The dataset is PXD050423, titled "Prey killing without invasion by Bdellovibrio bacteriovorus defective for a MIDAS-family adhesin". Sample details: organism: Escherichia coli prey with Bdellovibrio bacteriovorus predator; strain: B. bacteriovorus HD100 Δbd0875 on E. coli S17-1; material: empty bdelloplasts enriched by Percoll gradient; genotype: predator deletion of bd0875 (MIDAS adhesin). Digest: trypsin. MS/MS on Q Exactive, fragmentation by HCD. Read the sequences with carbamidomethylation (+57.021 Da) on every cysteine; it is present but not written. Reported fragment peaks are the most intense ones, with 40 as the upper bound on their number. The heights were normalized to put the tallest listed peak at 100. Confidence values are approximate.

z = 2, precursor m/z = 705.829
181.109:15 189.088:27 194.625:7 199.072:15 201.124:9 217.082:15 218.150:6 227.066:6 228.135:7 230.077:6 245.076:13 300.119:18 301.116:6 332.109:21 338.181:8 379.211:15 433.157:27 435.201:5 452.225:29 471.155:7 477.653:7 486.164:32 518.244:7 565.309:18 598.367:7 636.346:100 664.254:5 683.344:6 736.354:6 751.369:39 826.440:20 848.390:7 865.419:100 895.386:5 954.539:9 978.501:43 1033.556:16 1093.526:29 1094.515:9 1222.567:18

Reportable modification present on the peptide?
Modifications to report: none.

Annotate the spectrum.
| m/z | ion |
|---|---|
| 636.35 | y5 |
| 865.42 | y7 |
| 978.50 | y8 |
| 751.37 | y6 |
| 452.23 | y3 |
| 1093.53 | y9 |
| 433.16 | b4 |
| 189.09 | b2 |
| 332.11 | internal-SED |
| 565.31 | y4 |
| 300.12 | b3-H2O |
| 1222.57 | y10 |
| 217.08 | internal-SE |
| 199.07 | internal-SE-H2O |
| 245.08 | internal-ED |
| 338.18 | y2 |
| 848.39 | y7-NH3 |
| 228.14 | internal-IN |
| 227.07 | internal-ED-H2O |
| 301.12 | internal-NDA |
| 230.08 | internal-ND |
| 435.20 | y3-NH3 |

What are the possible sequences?
* TSEDINDALNYR (prob. 0.99)